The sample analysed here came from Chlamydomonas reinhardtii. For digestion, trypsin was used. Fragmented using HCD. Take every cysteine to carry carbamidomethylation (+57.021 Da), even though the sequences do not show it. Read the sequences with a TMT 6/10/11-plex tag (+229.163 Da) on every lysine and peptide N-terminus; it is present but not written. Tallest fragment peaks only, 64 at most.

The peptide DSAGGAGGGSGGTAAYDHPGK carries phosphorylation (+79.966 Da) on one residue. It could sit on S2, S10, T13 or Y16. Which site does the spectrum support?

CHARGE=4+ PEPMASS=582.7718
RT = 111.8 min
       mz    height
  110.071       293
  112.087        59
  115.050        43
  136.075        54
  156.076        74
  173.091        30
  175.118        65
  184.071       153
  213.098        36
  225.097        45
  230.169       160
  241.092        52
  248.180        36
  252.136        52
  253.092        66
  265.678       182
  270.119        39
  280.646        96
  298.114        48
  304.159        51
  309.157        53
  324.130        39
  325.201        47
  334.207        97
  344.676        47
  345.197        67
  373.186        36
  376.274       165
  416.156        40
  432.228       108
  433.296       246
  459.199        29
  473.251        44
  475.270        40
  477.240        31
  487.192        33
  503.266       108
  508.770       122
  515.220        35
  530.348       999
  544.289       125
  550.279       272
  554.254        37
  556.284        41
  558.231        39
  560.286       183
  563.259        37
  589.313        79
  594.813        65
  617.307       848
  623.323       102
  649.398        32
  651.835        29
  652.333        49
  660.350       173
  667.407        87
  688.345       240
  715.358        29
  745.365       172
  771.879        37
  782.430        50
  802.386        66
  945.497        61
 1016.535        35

Placement on S10 fits y9^2 at 594.813, y10^2 at 623.323 and y11^2 at 651.835; placement on T13 does not. When tested against y7^2 at 508.770, y8^2 at 544.289 and y10^2 at 623.323, the placement at S10 holds and the placement at Y16 does not. Evidence: b4 at 560.286, b5 at 617.307 and b6 at 688.345. Fits S10. Does not fit S2. Site assignment: S10 (DSAGGAGGGS[Phospho]GGTAAYDHPGK).

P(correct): 99%
Labelled peaks: 110.071 immonium H; 115.050 int GG; 136.075 immonium Y; 173.091 int TA; 225.097 int DH-28; 230.169 tag ion; 253.092 int DH; 265.678 y3^2; 334.207 y4^2; 345.197 b1; 376.274 y1; 416.156 int YDH; 432.228 b2; 433.296 y2; 473.251 y6^2; 475.270 a3; 487.192 int AYDH; 503.266 b3; 508.770 y7^2; 530.348 y3; 544.289 y8^2; 560.286 b4; 589.313 a5; 594.813 y9^2; 617.307 b5; 623.323 y10^2; 649.398 y4-18; 651.835 y11^2; 660.350 a6; 667.407 y4; 688.345 b6; 745.365 b7; 771.879 y15-98^2; 782.430 y5; 802.386 b8; 945.497 y6; 1016.535 y7